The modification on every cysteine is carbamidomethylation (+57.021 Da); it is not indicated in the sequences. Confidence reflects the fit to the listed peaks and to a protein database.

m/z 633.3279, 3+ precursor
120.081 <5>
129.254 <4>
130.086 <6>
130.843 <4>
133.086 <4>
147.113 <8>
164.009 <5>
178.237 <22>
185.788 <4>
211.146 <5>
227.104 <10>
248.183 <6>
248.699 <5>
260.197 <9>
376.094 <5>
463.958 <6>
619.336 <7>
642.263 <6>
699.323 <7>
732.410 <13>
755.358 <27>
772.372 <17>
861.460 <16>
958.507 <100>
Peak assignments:
mz,ion
147.113,y1
260.197,y2
619.336,y5
732.410,y6
861.460,y7
958.507,y8
772.372,b7
130.086,y1-NH3
642.263,b6-NH3
755.358,b7-NH3
211.146,internal LP
227.104,internal PE
699.323,internal PEITEE
120.081,Imm-F
Rank 1: GPGWFNLPAPEITEELK (0.90)
Modified residues: none | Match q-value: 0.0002 | Protein match: Deoxynucleotidyltransferase terminal-interacting protein 2 (LOC113494537, A0A7E5VK73) | Protein positions: 159-175 | Species: Trichoplusia ni

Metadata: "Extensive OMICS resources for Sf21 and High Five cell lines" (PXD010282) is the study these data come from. The study's record names Spodoptera frugiperda and Trichoplusia ni. The sample: strain: High Five; material: cells; extract: tryptic peptides, high pH reversed-phase prefractionated; method: MaxQuant Andromeda peak list, HCD FTMS. Proteins were subjected to digestion with trypsin. Fragment m/z values are singly charged equivalents where a charge could be assigned, and as recorded otherwise.